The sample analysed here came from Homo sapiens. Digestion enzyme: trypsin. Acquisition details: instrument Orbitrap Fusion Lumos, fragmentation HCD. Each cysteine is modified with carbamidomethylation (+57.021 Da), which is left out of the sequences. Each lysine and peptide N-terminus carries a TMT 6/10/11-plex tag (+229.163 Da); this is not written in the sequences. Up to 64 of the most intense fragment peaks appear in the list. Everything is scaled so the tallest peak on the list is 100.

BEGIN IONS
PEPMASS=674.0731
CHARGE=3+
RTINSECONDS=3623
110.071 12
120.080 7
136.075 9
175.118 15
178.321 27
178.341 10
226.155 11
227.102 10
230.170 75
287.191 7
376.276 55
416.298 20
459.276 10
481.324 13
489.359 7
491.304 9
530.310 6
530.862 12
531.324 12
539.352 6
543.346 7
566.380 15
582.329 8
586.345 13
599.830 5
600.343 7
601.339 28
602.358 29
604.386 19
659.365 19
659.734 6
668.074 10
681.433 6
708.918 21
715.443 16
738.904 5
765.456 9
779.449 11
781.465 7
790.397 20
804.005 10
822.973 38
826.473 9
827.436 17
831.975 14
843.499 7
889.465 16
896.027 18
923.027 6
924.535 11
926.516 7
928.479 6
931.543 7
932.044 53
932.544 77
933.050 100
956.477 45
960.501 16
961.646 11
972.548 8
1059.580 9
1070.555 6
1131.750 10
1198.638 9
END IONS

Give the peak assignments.
whole tag 230.170 | b1 287.191 | y1 376.276 | b3 459.276 | y4^2 481.324 | y2 491.304 | b4 530.310 | y5^2 530.862 | y6^2 566.380 | y3 604.386 | parent-H2O^3 668.074 | y8^2 681.433 | b10^2 708.918 | b11^2 765.456 | y10^2 781.465 | b6 790.397 | b12^2 822.973 | b7 889.465 | b8 960.501 | y4 961.646 | b9 1059.580 | y6 1131.750

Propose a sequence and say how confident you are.
GTAAEMVAVKLDK
Match confidence: high, 99%
Alternative assignments: none

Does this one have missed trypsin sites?
Cleavage was missed after K10, for a total of 1.

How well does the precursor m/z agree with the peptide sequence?
Calc. m/z 674.0742, error -1.6 ppm.

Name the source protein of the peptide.
Sec1 family domain-containing protein 1 (SCFD1, Q8WVM8), residues 215 to 227.